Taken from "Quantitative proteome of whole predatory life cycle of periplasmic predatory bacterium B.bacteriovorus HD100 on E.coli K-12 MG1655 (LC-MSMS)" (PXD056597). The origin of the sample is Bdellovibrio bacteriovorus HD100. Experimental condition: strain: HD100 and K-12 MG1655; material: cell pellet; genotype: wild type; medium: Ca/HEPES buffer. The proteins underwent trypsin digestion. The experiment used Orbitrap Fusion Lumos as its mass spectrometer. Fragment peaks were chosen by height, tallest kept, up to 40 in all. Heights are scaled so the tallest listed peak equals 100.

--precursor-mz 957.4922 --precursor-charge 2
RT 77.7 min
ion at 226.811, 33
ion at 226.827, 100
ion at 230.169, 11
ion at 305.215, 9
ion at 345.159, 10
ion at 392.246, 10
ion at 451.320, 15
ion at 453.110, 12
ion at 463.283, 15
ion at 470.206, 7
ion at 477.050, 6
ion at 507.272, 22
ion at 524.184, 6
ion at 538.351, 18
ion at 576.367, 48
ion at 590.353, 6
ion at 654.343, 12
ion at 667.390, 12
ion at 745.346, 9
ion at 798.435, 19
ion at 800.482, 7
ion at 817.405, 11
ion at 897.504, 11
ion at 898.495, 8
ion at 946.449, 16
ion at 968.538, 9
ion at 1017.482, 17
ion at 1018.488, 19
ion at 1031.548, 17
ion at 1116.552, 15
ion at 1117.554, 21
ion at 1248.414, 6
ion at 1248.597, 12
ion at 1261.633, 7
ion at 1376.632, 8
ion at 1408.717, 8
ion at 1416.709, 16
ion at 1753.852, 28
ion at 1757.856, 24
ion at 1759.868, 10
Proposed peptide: (tmtpro)-SDFYEAVMESK(tmtpro), probability 99%
Modified residues: a TMTpro tag on the N-terminus and a TMTpro tag on K11; Elemental formula: C73[13C]14H134N14[15N]4O27S; Monoisotopic mass: 1912.9738 Da; Explained intensity: 34%; Bond coverage: 10 of 10; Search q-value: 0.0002; Protein: Ribonuclease R (vacB, Q6MQN7); Organism: Bdellovibrio bacteriovorus; Measured neutral mass: 1912.970 Da; Order not shown by the fragments: none
Annotation: {"305.215": "cleaved tag", "392.246": "b1", "451.320": "y1", "507.272": "b2", "538.351": "y2", "654.343": "b3", "667.390": "y3", "798.435": "y4", "817.405": "b4", "897.504": "y5", "946.449": "b5", "968.538": "y6", "1017.482": "b6", "1018.488": "b6 isotope", "1116.552": "b7", "1376.632": "b9"}